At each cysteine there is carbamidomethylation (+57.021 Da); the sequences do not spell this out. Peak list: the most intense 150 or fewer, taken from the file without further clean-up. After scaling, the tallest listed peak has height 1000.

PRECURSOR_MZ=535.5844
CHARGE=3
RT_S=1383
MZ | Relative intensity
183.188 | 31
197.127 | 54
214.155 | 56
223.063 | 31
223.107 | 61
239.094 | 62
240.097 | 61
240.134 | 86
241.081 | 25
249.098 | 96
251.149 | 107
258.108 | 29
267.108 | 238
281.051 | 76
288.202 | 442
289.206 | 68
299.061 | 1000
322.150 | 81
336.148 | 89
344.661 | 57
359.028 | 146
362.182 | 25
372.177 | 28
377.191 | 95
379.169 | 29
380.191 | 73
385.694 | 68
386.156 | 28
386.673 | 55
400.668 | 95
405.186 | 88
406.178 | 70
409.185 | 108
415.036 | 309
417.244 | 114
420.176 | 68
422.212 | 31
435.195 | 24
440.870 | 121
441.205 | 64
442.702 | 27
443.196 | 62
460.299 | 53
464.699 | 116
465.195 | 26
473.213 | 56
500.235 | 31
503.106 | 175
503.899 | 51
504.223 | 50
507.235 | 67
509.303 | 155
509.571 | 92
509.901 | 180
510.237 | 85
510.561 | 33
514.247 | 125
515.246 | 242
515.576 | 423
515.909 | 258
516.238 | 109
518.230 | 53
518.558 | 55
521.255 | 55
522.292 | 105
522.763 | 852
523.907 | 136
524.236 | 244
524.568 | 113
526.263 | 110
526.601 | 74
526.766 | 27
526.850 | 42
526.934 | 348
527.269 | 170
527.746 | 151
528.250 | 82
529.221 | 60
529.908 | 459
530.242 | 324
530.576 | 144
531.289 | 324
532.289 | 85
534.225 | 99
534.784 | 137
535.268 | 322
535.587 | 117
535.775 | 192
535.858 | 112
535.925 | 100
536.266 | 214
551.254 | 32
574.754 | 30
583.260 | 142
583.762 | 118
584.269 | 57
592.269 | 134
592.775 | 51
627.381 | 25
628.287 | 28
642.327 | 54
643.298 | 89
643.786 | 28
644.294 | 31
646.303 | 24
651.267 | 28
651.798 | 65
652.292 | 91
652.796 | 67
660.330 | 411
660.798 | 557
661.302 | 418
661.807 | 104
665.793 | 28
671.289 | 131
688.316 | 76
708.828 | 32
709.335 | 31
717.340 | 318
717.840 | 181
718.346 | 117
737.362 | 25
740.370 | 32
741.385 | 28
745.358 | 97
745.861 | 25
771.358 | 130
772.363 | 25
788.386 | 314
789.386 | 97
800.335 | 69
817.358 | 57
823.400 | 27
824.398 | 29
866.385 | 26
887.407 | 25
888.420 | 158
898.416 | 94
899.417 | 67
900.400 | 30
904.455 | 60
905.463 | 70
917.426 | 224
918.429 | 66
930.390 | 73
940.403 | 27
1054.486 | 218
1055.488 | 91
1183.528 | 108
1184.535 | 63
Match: [+43.0058]-QIHEHEQENELR, probability 99%
Calculated mass: 1603.7339 Da
Error: -1.6 ppm
Backbone bonds with an ion: 10 of 11
Protein match: Serine/threonine-protein kinase TAO3 (TAOK3, Q9H2K8)
Taxon: Homo sapiens
What each peak is: y10++ at 660.798, precursor-NH3+++ at 529.908, y2+ at 288.202, y10++ 13C at 661.302, y5+ at 660.330, precursor-NH3+++ 13C at 530.242, y4+ at 531.289, y11++ at 717.340, y6+ at 788.386, int HE at 267.108, y7+ at 917.426, y8+ at 1054.486, y11++ 13C at 717.840, y8++ at 527.746, precursor-NH3+++ 13C2 at 530.576, y9-H2O++ at 583.260, y9++ at 592.269, b5-NH3+ at 671.289, y6-NH3+ at 771.358, y10+++ at 440.870, y9-H2O++ 13C at 583.762, precursor+++ at 535.587, y11++ 13C2 at 718.346, b7-NH3++ at 464.699, y3+ at 417.244, y9+ at 1183.528, b6++ at 409.185, int IH at 251.149, y10++ 13C2 at 661.807, precursor+++ 13C at 535.925, y6+ 13C at 789.386, int HE-H2O at 249.098, b6-NH3++ at 400.668, y8+ 13C at 1055.488, y10-NH3++ at 652.292, y5-NH3+ at 643.298, b5-NH3++ at 336.148, b3-NH3+ at 405.186, y4+ 13C at 532.289, y8++ 13C at 528.250, y5-NH3++ at 322.150, b5+ at 688.316, int IHE at 380.191, b6-NH3+ at 800.335, y6-H2O++ at 385.694, y2+ 13C at 289.206, y10-NH3++ 13C at 652.796, y7+ 13C at 918.429, y10-H2O++ at 651.798, y10+++ 13C at 441.205, y9+ 13C at 1184.535, int EQ-H2O at 240.097, b8-NH3++ at 529.221, b6+ at 817.358, y9-H2O++ 13C2 at 584.269, b5++ at 344.661, b7++ at 473.213, y5-H2O+ at 642.327, y9++ 13C at 592.775, b4+ at 551.254, y11-NH3++ at 708.828, y11-NH3++ 13C at 709.335, b3+ at 422.212, y7-NH3+ at 900.400, int EQ at 258.108, int IHE-H2O at 362.182, y6-NH3+ 13C at 772.363

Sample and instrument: The analysed material came from Homo sapiens. Recorded for this sample: strain: BT-474; material: cultured breast cancer cells; extract: full proteome, hydrophilic strong anion exchange fractionation; fraction: 19. The sample was digested using trypsin. Which fragmentation method? HCD.